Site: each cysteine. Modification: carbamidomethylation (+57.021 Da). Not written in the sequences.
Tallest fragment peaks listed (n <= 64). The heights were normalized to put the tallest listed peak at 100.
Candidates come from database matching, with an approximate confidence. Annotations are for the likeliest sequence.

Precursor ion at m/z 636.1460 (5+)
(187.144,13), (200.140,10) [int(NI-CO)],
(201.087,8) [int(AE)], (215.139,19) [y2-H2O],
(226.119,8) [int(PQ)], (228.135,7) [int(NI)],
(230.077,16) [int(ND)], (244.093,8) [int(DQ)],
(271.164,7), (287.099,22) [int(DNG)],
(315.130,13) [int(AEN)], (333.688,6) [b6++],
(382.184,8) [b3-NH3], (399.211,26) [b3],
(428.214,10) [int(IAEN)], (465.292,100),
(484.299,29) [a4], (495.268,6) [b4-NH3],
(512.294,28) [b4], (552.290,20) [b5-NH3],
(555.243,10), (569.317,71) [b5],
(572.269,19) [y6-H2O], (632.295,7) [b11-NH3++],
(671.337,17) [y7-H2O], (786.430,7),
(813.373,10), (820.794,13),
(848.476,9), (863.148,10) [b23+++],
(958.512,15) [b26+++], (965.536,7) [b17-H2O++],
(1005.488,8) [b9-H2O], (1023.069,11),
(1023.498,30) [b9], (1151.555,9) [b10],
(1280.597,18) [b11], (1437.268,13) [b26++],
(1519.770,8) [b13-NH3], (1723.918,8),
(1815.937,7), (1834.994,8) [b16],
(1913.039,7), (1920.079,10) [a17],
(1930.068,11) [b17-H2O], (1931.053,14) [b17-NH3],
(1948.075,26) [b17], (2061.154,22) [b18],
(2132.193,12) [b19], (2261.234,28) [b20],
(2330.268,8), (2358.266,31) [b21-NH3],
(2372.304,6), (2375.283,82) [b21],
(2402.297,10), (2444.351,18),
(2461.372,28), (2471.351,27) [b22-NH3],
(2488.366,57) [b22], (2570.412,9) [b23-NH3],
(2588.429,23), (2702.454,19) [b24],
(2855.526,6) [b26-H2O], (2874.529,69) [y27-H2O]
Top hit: QRNIGPQNDQEKKIGKIIAENLVDNGATL (confidence 99%)
Molecular formula: C135H230N42O46; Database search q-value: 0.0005; Protein: Acetyl-CoA hydrolase (acer-1, Q18599); Residues: 218-246; Species: Caenorhabditis elegans; Precursor neutral mass: 3175.694 Da; Peptide ends: one end was not made by the enzyme; Order not shown by the fragments: Q1-N3, Q7-D9, K12-K16, N25-G26, A27-L29

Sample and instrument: The specimen is from Caenorhabditis elegans. Enzyme: chymotrypsin.